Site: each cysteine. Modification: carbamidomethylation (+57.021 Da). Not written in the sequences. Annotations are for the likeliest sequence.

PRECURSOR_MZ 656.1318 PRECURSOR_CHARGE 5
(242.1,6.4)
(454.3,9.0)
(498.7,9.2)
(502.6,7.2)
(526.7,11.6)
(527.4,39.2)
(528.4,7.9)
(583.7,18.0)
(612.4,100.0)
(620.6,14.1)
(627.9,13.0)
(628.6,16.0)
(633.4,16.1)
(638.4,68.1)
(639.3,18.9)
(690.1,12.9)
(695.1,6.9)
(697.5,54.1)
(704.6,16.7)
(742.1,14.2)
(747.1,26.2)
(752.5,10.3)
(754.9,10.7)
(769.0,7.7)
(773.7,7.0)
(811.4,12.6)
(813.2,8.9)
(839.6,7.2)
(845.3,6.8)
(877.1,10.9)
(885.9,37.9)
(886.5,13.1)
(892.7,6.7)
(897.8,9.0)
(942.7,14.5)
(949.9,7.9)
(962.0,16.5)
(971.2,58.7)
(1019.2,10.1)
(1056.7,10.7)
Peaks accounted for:
y9^2+	527.4
y11^2+ +GL	612.4
y13^2+ +GI	697.5
y15^2+ +DL	811.4
y17^2+ +NY	949.9
b11^2+	633.4
b12^2+ +I	690.1
b15^2+ +NYD	885.9
b16^2+ +L	942.7
b17^2+ +G	971.2
b19^3+ +IG	704.6
b15-H2O^2+	877.1
b17-H2O^2+	962.0
Peptide: SHGDLIK[Label:13C(6)15N(2)]DFEDINYDLGIGLGVYDIHSPR[Label:13C(6)15N(4)]
Reliability: very strong
Other contenders: -
Formula: C134[13C]12H220N32[15N]6O47 | Theoretical neutral mass: 3275.6218 Da | Share of listed intensity explained: 53% | Bonds covered: 9 of 28 | Protein match: 5-methyltetrahydropteroyltriglutamate--homocysteine methyltransferase (metE, A6QE38)

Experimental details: The sample is from Staphylococcus aureus subsp. aureus str. Newman. Conditions of this sample: strain: Newman; material: cells; medium: chemically defined medium without methionine; treatment: methionine addition after methionine deprivation; dose: 10 mM methionine. Digestion enzyme: trypsin. Fragment m/z values are accurate only to about 0.5.